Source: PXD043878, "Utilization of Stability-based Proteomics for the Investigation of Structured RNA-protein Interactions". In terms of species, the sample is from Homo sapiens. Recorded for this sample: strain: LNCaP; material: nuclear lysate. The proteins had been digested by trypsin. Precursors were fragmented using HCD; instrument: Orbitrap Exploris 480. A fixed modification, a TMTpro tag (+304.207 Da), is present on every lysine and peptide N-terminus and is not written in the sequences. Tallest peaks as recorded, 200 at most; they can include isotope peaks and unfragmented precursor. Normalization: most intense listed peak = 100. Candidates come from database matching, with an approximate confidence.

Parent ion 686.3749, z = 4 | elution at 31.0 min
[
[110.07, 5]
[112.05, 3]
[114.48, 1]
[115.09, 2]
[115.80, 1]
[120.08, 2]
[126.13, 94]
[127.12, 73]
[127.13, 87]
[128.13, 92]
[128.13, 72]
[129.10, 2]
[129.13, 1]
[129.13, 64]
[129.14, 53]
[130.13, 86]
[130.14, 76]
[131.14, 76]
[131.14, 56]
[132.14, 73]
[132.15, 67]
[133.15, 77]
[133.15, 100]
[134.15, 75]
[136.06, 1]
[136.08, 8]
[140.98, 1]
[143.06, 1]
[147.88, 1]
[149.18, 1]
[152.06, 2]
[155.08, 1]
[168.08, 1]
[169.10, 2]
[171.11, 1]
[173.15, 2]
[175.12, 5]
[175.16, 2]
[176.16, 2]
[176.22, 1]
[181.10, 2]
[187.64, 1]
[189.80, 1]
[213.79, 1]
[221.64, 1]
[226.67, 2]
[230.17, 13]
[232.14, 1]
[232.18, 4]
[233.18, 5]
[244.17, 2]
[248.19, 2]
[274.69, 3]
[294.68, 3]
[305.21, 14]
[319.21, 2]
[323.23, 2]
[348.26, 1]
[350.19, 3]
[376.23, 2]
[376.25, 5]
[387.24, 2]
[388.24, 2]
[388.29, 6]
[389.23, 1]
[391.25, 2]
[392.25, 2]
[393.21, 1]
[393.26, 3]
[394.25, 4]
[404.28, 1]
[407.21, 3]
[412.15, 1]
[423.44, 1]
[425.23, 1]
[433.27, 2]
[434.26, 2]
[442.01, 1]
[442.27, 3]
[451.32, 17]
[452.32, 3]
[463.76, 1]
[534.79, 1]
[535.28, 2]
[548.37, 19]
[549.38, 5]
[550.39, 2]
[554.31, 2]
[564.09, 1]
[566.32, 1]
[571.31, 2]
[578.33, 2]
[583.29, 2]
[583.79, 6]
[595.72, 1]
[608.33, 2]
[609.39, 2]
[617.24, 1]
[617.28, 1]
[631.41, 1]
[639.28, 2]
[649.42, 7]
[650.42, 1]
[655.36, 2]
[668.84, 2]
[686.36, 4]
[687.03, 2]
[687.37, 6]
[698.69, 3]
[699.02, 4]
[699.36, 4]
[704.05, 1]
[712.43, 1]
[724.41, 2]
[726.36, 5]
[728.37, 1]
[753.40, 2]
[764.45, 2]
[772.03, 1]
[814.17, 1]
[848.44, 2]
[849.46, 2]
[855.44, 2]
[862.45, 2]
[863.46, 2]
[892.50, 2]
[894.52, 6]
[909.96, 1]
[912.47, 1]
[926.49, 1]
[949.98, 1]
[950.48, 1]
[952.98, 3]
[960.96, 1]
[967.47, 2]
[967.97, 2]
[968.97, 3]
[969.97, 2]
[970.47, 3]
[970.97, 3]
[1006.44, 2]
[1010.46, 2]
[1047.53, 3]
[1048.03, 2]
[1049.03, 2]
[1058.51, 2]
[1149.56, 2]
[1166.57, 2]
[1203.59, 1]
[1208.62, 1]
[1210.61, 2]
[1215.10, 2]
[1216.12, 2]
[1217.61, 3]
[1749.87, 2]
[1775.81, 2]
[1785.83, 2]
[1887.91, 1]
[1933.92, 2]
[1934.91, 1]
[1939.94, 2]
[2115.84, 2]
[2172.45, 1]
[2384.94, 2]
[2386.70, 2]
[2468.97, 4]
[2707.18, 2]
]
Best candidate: AMARDEKNYYQDTPK (99%)
Formula: C102[13C]21H195N25[15N]6O36S
Calculated monoisotopic mass: 2741.4628 Da
Mass error: +2.8 ppm
Bonds covered: 8 of 14
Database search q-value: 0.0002
Taxon: Homo sapiens
Precursor neutral mass: 2741.470 Da
Assignments:
* 133.15 = reporter ion
* 126.13 = reporter ion
* 128.13 = reporter ion
* 127.13 = reporter ion
* 130.13 = reporter ion
* 133.15 = reporter ion
* 131.14 = reporter ion
* 130.14 = reporter ion
* 134.15 = reporter ion
* 127.12 = reporter ion
* 132.14 = reporter ion
* 128.13 = reporter ion
* 132.15 = reporter ion
* 129.13 = reporter ion
* 131.14 = reporter ion
* 129.14 = reporter ion
* 548.37 = y2
* 451.32 = y1
* 305.21 = whole tag
* 136.08 = imm(Y)
* 649.42 = y3
* 376.25 = b1
* 549.38 = y2 isotope
* 699.02 = b12³⁺ isotope
* 699.36 = b12³⁺ 2nd isotope
* 1047.53 = b12²⁺
* 698.69 = b12³⁺
* 274.69 = y2²⁺
* 452.32 = y1 isotope
* 1048.03 = b12²⁺ isotope
* 764.45 = y4
* 578.33 = b3
* 849.46 = b5
* 892.50 = y5
* 631.41 = y3-H2O
* 650.42 = y3 isotope
* 425.23 = b5²⁺
* 348.26 = a1
* 129.13 = reporter ion